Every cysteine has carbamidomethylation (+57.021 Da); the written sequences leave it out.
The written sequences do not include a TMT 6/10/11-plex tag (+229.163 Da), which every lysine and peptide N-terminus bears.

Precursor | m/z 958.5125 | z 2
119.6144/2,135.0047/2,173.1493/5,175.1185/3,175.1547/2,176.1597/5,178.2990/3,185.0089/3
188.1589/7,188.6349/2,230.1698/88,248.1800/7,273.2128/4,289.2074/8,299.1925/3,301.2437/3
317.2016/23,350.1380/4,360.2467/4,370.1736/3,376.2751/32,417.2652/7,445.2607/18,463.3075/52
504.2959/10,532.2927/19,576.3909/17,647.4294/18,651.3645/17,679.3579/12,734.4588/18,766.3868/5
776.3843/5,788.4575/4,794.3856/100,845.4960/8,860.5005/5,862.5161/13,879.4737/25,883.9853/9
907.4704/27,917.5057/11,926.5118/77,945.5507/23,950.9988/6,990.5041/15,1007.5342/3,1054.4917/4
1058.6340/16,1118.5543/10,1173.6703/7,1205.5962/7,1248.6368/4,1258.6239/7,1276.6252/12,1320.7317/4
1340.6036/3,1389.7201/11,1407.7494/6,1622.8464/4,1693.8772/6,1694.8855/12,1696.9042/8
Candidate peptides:
* SQSFDIM(+15.99)QSAISK	confident
Modifications: oxidation on M7
Monoisotopic mass: 1915.0127 Da
Precursor mass error: -1.2 ppm
Matched intensity: 79%
Backbone bonds with an ion: 12 of 12
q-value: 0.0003
Source protein: Testis-expressed protein 10 (Tex10, Q3URQ0)
Residues: 746-758
Peaks accounted for:
376.2751	y1
463.3075	y2
576.3909	y3
647.4294	y4
734.4588	y5
862.5161	y6
317.2016	b1
445.2607	b2
532.2927	b3
679.3579	b4
794.3856	b5
907.4704	b6
845.4960	y6-NH3
945.5507	y7-CH4SO
1058.6340	y8-CH4SO
1173.6703	y9-CH4SO
1320.7317	y10-CH4SO
990.5041	b7-CH4SO
1205.5962	b9-CH4SO
1389.7201	b11-CH4SO
289.2074	a1
417.2652	a2
504.2959	a3
651.3645	a4
766.3868	a5
879.4737	a6
926.5118	prec-CH4SO²⁺
230.1698	cleaved tag

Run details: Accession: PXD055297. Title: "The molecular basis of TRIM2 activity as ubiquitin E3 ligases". Species in the dataset: Homo sapiens and Mus musculus. Recorded for this sample: method: TMT isobaric labelling, high pH reversed-phase fractionation, nanoLC-MS/MS DDA; fraction: fraction 3. The proteins underwent trypsin digestion. The technique used to fragment the peptides was HCD.